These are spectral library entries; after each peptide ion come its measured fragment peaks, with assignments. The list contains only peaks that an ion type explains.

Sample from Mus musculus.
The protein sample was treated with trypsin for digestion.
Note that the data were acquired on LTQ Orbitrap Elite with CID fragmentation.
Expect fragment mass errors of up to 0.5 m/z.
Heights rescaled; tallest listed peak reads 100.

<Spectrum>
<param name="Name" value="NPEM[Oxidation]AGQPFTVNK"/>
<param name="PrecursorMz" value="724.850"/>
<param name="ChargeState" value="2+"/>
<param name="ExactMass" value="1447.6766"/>
<peakList>
<p mz="212.1" intensity="26" ann="b2"/>
<p mz="261.1" intensity="100" ann="y2"/>
<p mz="313.2" intensity="16" ann="a3"/>
<p mz="323.1" intensity="4" ann="b3-H2O"/>
<p mz="324.3" intensity="15" ann="b3-NH3"/>
<p mz="342.3" intensity="7" ann="y3-H2O"/>
<p mz="417.5" intensity="24" ann="y7^2"/>
<p mz="461.5" intensity="41" ann="y4"/>
<p mz="471.2" intensity="16" ann="b4-NH3"/>
<p mz="616.1" intensity="10" ann="b6"/>
<p mz="705.4" intensity="68" ann="y6"/>
<p mz="706.5" intensity="26" ann="y6 M+1"/>
<p mz="744.4" intensity="32" ann="b7"/>
<p mz="890.6" intensity="8" ann="y8"/>
<p mz="961.7" intensity="6" ann="y9"/>
<p mz="1108.6" intensity="15" ann="y10"/>
</peakList>
</Spectrum>
Match confidence: 0.99